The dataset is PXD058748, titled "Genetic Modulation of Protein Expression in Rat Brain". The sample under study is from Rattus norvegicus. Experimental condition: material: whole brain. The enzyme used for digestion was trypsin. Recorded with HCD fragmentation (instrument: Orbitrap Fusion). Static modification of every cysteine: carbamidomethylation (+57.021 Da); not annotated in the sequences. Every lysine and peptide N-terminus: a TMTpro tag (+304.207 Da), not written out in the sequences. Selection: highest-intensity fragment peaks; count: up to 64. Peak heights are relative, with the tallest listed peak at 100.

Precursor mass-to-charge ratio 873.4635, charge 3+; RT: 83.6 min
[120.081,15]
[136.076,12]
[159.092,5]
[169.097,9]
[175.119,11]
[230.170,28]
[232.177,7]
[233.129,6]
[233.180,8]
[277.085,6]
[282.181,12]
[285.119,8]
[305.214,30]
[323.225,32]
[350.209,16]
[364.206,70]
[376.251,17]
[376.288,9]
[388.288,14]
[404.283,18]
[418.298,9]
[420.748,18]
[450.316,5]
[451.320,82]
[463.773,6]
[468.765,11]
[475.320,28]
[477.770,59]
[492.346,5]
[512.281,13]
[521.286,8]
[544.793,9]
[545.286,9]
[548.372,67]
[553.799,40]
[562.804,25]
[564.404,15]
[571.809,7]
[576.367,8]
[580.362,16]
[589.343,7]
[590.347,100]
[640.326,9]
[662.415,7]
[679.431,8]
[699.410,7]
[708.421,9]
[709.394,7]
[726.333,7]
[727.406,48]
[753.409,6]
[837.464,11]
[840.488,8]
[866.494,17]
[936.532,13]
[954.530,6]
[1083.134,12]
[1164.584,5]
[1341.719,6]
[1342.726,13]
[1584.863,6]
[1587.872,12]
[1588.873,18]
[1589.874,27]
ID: GITWGEETLMEYLENPK - 0.90
Elemental formula: C106[13C]14H186N22[15N]4O36S; Theoretical neutral mass: 2617.3595 Da; Bond coverage: 5 of 16; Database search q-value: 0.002; Source protein: Cytochrome c (CYCS, P62894); Species: Bos taurus
Fragment assignments: 136.076 imm Y, 159.092 imm W, 305.214 tag ion, 451.320 y1, 475.320 b2, 548.372 y2, 576.367 b3, 662.415 y3